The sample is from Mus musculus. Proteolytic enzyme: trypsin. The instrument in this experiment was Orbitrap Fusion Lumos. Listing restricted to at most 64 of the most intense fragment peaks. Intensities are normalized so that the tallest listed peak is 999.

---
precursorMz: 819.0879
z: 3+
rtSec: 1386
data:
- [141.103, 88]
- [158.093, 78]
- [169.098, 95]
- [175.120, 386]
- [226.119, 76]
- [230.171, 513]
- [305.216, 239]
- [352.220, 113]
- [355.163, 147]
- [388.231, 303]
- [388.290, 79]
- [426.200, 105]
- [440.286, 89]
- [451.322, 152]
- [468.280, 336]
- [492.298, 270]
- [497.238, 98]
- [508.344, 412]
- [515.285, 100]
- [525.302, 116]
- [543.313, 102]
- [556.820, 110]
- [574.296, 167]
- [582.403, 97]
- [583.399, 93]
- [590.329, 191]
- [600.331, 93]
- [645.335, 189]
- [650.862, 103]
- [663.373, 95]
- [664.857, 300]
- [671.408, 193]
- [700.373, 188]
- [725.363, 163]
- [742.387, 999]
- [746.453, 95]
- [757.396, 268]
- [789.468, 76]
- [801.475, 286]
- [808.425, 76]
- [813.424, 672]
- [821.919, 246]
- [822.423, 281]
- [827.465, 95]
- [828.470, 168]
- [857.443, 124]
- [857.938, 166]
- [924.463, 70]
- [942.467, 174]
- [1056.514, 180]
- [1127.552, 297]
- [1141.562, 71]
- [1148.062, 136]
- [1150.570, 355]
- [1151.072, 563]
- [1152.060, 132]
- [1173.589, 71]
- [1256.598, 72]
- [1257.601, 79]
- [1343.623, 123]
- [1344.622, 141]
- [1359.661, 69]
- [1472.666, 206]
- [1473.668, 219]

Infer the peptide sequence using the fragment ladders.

The 3+ precursor at m/z 819.0879 corresponds to a neutral mass of 2454.242 Da.

y ladder, read from the C-terminal end, beginning with water plus a proton (19.018):
y1 175.120: +156.102 = R
y(n) 388.231: +213.111 = a gap that could be G + R, or N + V
y(n) 574.296: +186.065 = a gap that could be W, or A + D, or E + G
y(n) 645.335: +71.039 = A
y(n) 742.387: +97.052 = P
y(n) 813.424: +71.037 = A
y(n) 942.467: +129.043 = E
y(n) 1056.514: +114.047 = N
y(n) 1127.552: +71.038 = A
y(n) 1256.598: +129.046 = E
y(n) 1343.623: +87.025 = S
y(n) 1472.666: +129.043 = E
What is left from the last y ion to MH+: 982.58 = a gap (residues unknown)

Together the steps give <gap 982.58>ESEANEAPA<gap 186.065><gap 213.111>R, with each open stretch written as its mass.

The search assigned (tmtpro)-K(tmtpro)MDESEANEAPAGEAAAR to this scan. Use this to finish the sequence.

Gap 982.58 -> (tmtpro)-K(tmtpro)MD (982.577)
Gap 186.065 -> GE (186.064)
Gap 213.111 -> AAA (213.111)
The peptide's calculated mass is 2454.231 Da.

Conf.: 99%
Ion assignments: 141.103 (int. AP-CO) | 158.093 (y1-NH3) | 169.098 (int. AP) | 175.120 (y1) | 226.119 (int. PAG) | 305.216 (whole tag) | 355.163 (int. PAGE) | 388.231 (y4) | 426.200 (int. PAGEA) | 492.298 (b3^2) | 497.238 (int. PAGEAA) | 556.820 (b4^2) | 574.296 (y6) | 600.331 (b5^2) | 645.335 (y7) | 664.857 (b6^2) | 700.373 (b7^2) | 725.363 (y8-NH3) | 742.387 (y8) | 757.396 (b8^2) | 813.424 (y9) | 821.919 (b9^2) | 822.423 (b9^2 iso1) | 857.443 (b10^2) | 857.938 (b10^2 iso1) | 924.463 (y10-H2O) | 942.467 (y10) | 1056.514 (y11) | 1127.552 (y12) | 1256.598 (y13) | 1257.601 (y13 iso1) | 1343.623 (y14) | 1344.622 (y14 iso1) | 1472.666 (y15) | 1473.668 (y15 iso1)